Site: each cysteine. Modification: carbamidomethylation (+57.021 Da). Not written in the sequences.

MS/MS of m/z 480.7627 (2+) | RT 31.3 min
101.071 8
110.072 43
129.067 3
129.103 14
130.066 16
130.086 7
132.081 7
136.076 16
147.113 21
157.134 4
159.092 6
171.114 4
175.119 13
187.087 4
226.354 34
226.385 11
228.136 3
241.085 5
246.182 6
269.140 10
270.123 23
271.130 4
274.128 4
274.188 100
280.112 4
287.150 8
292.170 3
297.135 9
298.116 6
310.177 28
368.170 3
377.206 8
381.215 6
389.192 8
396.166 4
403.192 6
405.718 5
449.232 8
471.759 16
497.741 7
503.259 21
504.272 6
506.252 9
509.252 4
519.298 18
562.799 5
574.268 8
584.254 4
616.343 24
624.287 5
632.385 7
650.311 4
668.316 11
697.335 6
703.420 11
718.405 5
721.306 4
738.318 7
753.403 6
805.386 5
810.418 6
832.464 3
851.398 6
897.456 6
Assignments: a1+ (101.071), y1-H2O+ (129.103), y1-NH3+ (130.086), y1+ (147.113), b2-NH3+ (241.085), y2+ (246.182), parent-H2O++ (471.759), y4+ (519.298), b5-H2O+ (584.254), y5+ (632.385), b6-H2O+ (697.335), y6+ (703.420), y7+ (832.464)
Rank 1: QEAICLVK, 99%
Modified residues: only the fixed ones | Formula: C41H73N11O13S | Theoretical neutral mass: 959.5110 Da | Precursor mass error: -0.2 ppm | Matched intensity: 18% | Cleavages seen: 6 of 7 | Protein's organism: Homo sapiens | Neutral mass: 959.511 Da

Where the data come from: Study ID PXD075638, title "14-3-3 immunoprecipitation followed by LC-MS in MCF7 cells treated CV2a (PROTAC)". The sample was obtained from Homo sapiens. Pan-14-3-3 antibody immunoprecipitation from 1 mg lysate on protein A/G magnetic beads, on-bead trypsin digestion, C18 desalting; nanoLC C18 50 cm, 68 min gradient, Orbitrap Exploris 480, DDA HCD positive mode. Experimental condition: strain: MCF7; material: cells; extract: pan-14-3-3 immunoprecipitation. The digest was prepared with trypsin. Instrument = Orbitrap Exploris 480; fragmentation = HCD.